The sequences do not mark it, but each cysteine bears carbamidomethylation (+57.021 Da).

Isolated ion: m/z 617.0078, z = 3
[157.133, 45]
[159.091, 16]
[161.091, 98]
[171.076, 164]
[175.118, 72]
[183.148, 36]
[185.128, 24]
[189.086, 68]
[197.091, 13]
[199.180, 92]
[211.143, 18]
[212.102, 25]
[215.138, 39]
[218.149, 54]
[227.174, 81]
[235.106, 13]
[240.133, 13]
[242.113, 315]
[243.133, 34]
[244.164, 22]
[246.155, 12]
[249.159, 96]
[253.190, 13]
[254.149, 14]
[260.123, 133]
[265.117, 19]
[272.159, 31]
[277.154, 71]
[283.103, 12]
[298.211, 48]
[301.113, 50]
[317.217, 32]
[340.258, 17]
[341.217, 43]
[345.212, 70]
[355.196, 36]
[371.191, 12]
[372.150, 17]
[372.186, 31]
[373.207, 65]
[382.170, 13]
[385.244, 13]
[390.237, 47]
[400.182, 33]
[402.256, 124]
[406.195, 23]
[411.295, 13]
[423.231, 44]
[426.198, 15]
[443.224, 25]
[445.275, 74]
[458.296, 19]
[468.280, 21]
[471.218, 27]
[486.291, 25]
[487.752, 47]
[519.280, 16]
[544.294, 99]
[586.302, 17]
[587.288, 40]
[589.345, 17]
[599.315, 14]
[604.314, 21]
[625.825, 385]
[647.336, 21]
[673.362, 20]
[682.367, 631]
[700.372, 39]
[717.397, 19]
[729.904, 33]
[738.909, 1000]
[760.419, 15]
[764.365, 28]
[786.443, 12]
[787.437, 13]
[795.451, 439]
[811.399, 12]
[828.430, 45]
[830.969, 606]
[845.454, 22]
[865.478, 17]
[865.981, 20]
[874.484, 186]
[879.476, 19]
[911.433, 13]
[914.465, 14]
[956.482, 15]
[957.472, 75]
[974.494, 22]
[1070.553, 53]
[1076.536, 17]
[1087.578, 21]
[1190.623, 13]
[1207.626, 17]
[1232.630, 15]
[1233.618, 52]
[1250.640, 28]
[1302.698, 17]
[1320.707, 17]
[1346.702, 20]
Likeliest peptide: TSAILLYLEQLSDARR (confidence 0.99)
Modifications: none; Calculated monoisotopic mass: 1848.0105 Da; Precursor mass error: -4.8 ppm; Explained intensity: 87%; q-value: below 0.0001; Order not fixed by the main ion series: S12-D13, A14-R15
Assignments: 175.118 = y1, 402.256 = y3, 604.314 = y5, 717.397 = y6, 845.454 = y7, 423.231 = y7^2+, 974.494 = y8, 487.752 = y8^2+, 1087.578 = y9, 544.294 = y9^2+, 1250.640 = y10, 625.825 = y10^2+, 682.367 = y11^2+, 738.909 = y12^2+, 795.451 = y13^2+, 830.969 = y14^2+, 874.484 = y15^2+, 189.086 = b2, 260.123 = b3, 373.207 = b4, 486.291 = b5, 586.302 = y5-H2O, 587.288 = y5-NH3, 700.372 = y6-NH3, 828.430 = y7-NH3, 956.482 = y8-H2O, 957.472 = y8-NH3, 1070.553 = y9-NH3, 1232.630 = y10-H2O, 1233.618 = y10-NH3, 1346.702 = y11-NH3, 673.362 = y11-H2O^2+, 729.904 = y12-H2O^2+, 786.443 = y13-H2O^2+, 865.478 = y15-H2O^2+, 171.076 = b2-H2O, 242.113 = b3-H2O, 355.196 = b4-H2O, 468.280 = b5-H2O, 161.091 = a2, 345.212 = a4, 458.296 = a5, 157.133 = int(AI-CO), 185.128 = int(AI), 199.180 = int(IL-CO), 215.138 = int(LE-CO), 227.174 = int(IL), 243.133 = int(LE), 249.159 = int(LY-CO), 254.149 = int(SAI-H2O), 272.159 = int(SAI), 277.154 = int(LY), 298.211 = int(AIL), 340.258 = int(ILL), 371.191 = int(LEQ), 385.244 = int(SAIL), 390.237 = int(LLY), 406.195 = int(YLE), 411.295 = int(AILL), 519.280 = int(LYLE), 865.981 = y15-H2O^2+ isotope

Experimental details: The peptides come from proteins digested with trypsin. MS/MS on Orbitrap Fusion Lumos, fragmentation by HCD.